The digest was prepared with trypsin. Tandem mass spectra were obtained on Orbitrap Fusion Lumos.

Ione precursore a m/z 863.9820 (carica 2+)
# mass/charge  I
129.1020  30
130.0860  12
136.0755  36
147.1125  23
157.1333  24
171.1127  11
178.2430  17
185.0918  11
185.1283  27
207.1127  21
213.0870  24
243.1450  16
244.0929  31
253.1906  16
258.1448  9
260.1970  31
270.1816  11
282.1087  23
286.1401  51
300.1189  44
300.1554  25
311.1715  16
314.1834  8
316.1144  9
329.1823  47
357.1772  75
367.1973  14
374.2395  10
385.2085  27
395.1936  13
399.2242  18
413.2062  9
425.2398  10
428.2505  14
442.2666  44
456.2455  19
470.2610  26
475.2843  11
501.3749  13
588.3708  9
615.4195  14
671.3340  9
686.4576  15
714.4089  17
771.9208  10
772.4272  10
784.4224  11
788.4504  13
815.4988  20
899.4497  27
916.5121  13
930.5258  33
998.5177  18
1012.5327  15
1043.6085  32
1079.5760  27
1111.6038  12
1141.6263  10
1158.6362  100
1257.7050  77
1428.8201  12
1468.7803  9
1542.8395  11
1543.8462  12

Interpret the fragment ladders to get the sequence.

Precursor m/z = 863.9820, charge = 2+, neutral mass = 1725.949 Da.

With water plus a proton (19.018) as the starting point, the y ladder from the C-terminus reads:
y1 147.1125: +128.0947 = K
y2 260.1970: +113.0845 = L/I
y4 501.3749: +241.1779 = a gap, perhaps K + L/I
y5 615.4195: +114.0446 = N
y6 686.4576: +71.0381 = A
y7 815.4988: +129.0412 = E
y8 930.5258: +115.0270 = D
y9 1043.6085: +113.0827 = L/I
y10 1158.6362: +115.0277 = D
y11 1257.7050: +99.0688 = V
y ion 1542.8395: +285.1345 = a gap, perhaps E + R, or V + W
From the end of the y ladder to the whole peptide (MH+): 184.12 = a gap, perhaps A + L/I

In the b series, reading runs from the N-terminus and begins at a proton (1.007):
b2 185.1283: +184.1210 = a gap, perhaps A + L/I
b3 300.1554: +115.0271 = D
b4 357.1772: +57.0218 = G
b5 470.2610: +113.0838 = L/I

So far the sequence reads <gap 184.1210>DGLVDLDEAN<gap 241.1779>LK, with masses in place of the unread parts. L is written for L/I.

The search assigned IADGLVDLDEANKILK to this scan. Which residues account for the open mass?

Gap 184.1210 -> IA (184.121)
Gap 241.1779 -> KI (241.179)
Whole peptide: calculated 1725.951 Da, measured 1725.949.

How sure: almost certain
Fragment ions:
- y1 +K, 147.1125
- y2 +L, 260.1970
- y4 +KI, 501.3749
- y5 +N, 615.4195
- y6 +A, 686.4576
- y7 +E, 815.4988
- y8 +D, 930.5258
- y9 +L, 1043.6085
- y10 +D, 1158.6362
- y11 +V, 1257.7050
- y13 2+ +GL, 714.4089
- y14 +D, 1542.8395
- y14 2+, 771.9208
- b2 +IA, 185.1283
- b3 +D, 300.1554
- b4 +G, 357.1772
- b5 +L, 470.2610
- y1-H2O, 129.1020
- y1-NH3, 130.0860
- a2, 157.1333
- a4, 329.1823
- a5, 442.2666
- int(GL), 171.1127
- int(NK), 243.1450
- int(ADG), 244.0929
- int(GLV), 270.1816
- int(DGL), 286.1401
- int(ANK), 314.1834
- int(DEA), 316.1144
- int(DGLV), 385.2085
- y14 2+ M+1, 772.4272
- y14 M+1, 1543.8462